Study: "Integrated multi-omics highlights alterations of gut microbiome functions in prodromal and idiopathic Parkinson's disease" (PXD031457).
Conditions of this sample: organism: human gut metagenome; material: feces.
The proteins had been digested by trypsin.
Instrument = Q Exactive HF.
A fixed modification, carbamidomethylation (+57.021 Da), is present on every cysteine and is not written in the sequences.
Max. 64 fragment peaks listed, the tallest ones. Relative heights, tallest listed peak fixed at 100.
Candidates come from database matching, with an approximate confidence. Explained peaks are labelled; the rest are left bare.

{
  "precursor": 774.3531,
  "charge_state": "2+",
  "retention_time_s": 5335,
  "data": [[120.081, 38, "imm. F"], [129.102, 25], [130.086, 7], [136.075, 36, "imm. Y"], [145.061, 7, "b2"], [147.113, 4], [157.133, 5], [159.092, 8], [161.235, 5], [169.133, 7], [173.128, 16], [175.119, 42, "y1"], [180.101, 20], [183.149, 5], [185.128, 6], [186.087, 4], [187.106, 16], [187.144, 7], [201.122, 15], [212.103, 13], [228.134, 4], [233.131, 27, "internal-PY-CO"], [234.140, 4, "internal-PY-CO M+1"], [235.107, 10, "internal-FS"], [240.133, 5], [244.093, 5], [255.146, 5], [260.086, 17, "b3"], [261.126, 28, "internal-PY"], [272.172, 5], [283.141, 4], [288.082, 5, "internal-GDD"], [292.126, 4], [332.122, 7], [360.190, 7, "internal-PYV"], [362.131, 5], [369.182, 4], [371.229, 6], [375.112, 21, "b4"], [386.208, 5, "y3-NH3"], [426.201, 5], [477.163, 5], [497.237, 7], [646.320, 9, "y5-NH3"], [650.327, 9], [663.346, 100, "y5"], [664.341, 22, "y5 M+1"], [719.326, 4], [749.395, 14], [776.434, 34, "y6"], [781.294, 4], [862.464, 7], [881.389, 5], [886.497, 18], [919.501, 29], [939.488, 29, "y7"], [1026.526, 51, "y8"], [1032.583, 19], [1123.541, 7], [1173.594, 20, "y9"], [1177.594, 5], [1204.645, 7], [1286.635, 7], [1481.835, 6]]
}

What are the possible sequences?
  SGDDFSYIPYVER: 99%

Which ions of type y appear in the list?
y1, y5, y6, y7, y8 and y9.

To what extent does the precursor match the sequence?
The theoretical m/z is 774.3543, which gives an error of -1.5 ppm.

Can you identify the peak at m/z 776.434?
For m/z 776.434, the assignment is y6: the last 6 residues (IPYVER), charge 1+.

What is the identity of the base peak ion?
The peak at m/z 663.346 comes from y5, that is, the last 5 residues (PYVER), charge 1+.